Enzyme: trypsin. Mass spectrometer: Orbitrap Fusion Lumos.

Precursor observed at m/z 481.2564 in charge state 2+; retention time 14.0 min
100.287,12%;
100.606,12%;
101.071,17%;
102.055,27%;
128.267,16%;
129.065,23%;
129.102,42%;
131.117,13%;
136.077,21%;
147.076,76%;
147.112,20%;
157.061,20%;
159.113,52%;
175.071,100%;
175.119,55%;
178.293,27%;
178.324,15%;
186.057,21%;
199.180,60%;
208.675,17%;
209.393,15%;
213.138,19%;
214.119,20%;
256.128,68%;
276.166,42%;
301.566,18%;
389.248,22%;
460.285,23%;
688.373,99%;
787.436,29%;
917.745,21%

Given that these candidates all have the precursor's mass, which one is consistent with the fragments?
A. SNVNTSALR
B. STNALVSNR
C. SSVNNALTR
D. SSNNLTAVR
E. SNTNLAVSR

SSVNNALTR, choice C.

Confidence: confident
Interpreted peaks: {"b2": 175.071, "y6": 688.373, "a2": 147.076, "b3-H2O": 256.128, "y1": 175.119, "y2": 276.166, "y7": 787.436, "y4": 460.285, "y3": 389.248, "internal-VN": 214.119, "b2-H2O": 157.061}